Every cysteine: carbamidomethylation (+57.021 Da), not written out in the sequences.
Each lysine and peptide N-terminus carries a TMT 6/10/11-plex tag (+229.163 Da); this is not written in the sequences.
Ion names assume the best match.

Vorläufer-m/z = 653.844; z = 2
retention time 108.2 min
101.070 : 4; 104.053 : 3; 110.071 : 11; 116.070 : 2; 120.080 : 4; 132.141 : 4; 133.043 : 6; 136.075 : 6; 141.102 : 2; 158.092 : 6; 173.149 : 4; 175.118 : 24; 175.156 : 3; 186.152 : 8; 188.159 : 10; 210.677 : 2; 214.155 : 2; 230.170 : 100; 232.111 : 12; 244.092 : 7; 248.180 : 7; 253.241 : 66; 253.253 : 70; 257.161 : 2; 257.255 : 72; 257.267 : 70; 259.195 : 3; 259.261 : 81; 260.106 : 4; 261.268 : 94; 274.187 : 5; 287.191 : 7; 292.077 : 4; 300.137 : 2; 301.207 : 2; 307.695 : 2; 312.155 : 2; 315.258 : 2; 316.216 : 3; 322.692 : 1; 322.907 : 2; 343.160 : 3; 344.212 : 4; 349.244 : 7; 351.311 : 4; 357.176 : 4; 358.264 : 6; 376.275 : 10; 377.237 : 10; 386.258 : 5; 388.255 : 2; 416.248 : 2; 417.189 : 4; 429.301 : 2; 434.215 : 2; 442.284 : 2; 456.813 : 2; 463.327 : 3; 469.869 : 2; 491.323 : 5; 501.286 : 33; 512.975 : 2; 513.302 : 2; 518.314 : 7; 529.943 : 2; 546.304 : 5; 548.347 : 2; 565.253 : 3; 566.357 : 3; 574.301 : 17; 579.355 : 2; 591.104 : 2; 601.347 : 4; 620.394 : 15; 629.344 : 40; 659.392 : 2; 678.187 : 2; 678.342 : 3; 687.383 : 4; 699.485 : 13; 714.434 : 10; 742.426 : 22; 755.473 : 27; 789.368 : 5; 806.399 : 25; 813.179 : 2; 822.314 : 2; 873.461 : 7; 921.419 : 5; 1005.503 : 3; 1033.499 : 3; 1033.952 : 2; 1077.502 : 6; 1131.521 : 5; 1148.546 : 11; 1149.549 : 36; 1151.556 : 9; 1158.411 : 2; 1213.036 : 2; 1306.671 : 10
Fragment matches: 175.118 [y1 +R] | 274.187 [y2 +V] | 434.215 [y3 +C] | 565.253 [y4 +M] | 678.342 [y5 +L] | 806.399 [y6 +Q] | 921.419 [y7 +D] | 287.191 [b1 +G] | 386.258 [b2 +V] | 501.286 [b3 +D] | 629.344 [b4 +Q] | 742.426 [b5 +L] | 873.461 [b6 +M] | 1033.499 [b7 +C] | 158.092 [y1-NH3] | 257.161 [y2-NH3] | 417.189 [y3-NH3] | 789.368 [y6-NH3] | 259.195 [a1] | 358.264 [a2] | 601.347 [a4] | 714.434 [a5] | 1005.503 [a7] | 1306.671 [parent] | 101.070 [Q immonium] | 104.053 [M immonium] | 133.043 [C(cam) immonium] | 230.170 [intact tag]
Best candidate: GVDQLMCVR (high)
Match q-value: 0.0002
Measured neutral mass: 1305.673 Da
Order taken from the database: none

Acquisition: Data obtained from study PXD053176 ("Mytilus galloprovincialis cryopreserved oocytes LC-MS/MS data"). Taxonomy: Mytilus galloprovincialis. Sample conditions: material: oocytes; multiplexed conditions: seawater control, DMSO 1.5 M, ethylene glycol 1.5 M, each cryoprotectant with flash freezing or monitored slow freezing; fraction: 5. The digest was prepared with trypsin. These spectra were measured on LTQ Orbitrap Elite.